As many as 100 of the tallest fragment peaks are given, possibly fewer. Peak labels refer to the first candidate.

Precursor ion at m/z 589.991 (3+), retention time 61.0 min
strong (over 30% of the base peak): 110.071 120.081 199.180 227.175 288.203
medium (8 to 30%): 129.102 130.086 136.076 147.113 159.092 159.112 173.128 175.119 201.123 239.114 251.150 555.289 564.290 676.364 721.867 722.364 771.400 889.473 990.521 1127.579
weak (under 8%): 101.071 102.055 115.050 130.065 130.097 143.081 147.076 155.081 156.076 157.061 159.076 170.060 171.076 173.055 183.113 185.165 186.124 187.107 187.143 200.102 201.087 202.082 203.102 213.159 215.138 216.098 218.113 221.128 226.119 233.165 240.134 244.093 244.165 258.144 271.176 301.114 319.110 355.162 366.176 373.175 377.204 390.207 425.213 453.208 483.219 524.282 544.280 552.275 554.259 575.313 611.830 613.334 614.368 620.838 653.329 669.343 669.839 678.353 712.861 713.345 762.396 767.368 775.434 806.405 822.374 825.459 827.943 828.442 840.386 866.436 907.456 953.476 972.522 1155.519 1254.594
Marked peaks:
175.119: y_1 +R
288.203: y_2 +I
575.313: y_5 +TAD
676.364: y_6 +T
775.434: y_7 +V
889.473: y_8 +N
990.521: y_9 +T
1127.579: y_10 +H
564.290: y_10++
620.838: y_11++ +L
678.353: y_12++ +N[Deamidated]
721.867: y_13++ +S
771.400: y_14++ +V
827.943: y_15++ +L
227.175: b_2 +LL
271.176: y_2-NH3
972.522: y_9-H2O
555.289: y_10-H2O++
611.830: y_11-H2O++
669.343: y_12-H2O++
669.839: y_12-NH3++
712.861: y_13-H2O++
713.345: y_13-NH3++
762.396: y_14-H2O++
199.180: a_2
159.112: int VS-CO
173.128: int VT-CO
183.113: int VT-H2O
185.165: int LV-CO
187.107: int VS
201.123: int VT
203.102: int TT
213.159: int LV
216.098: int TN
239.114: int HT
251.150: int LH
366.176: int N[Deamidated]LH
453.208: int SN[Deamidated]LH
110.071: H immonium
722.364: y_13++ 13C
828.442: y_15++ 13C
Match: LLVSN[Deamidated]LHTNVTTADIR, 0.99
Formula: C76H130N22O26
Cleavages seen: 13 of 15
Observed mass: 1766.951 Da
Residues the ladder does not order: T12-D14

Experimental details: Taxon: Drosophila melanogaster. Proteins were cut into peptides with trypsin. MS/MS on Q Exactive, fragmentation by HCD.